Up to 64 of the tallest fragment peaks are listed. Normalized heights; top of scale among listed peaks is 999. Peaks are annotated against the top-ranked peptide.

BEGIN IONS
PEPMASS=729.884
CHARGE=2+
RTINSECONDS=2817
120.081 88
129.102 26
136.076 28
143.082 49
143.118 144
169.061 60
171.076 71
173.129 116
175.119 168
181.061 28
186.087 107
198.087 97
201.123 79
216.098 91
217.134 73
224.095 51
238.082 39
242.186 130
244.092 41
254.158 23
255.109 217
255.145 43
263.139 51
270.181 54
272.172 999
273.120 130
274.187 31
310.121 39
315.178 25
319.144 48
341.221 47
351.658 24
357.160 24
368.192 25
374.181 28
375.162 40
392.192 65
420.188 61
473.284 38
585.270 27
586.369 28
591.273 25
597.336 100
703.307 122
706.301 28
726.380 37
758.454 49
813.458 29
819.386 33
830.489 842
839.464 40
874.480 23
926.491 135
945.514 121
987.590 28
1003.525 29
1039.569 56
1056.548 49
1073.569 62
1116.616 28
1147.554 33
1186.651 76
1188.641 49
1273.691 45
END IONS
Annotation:
| m/z | ion |
|---|---|
| 175.119 | y1 |
| 272.172 | y2 |
| 597.336 | y5 |
| 726.380 | y6 |
| 839.464 | y7 |
| 926.491 | y8 |
| 1186.651 | y10 |
| 216.098 | b2 |
| 273.120 | b3 |
| 420.188 | b4 |
| 255.145 | y2-NH3 |
| 198.087 | b2-H2O |
| 255.109 | b3-H2O |
| 392.192 | a4 |
| 173.129 | int(LS-CO) |
| 201.123 | int(LS) |
| 120.081 | immonium F |
Candidate: [Carbamidomethyl]-GTGFLSIEPLDPR
Probability correct: 70%
Competing matches: another sequence or form (confidence 30%)

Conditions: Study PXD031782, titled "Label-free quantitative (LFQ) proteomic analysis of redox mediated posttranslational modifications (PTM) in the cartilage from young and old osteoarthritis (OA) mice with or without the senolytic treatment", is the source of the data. Sampled organism(s): Mus musculus. Proteins were proteolysed with trypsin. MS instrument: Q Exactive HF.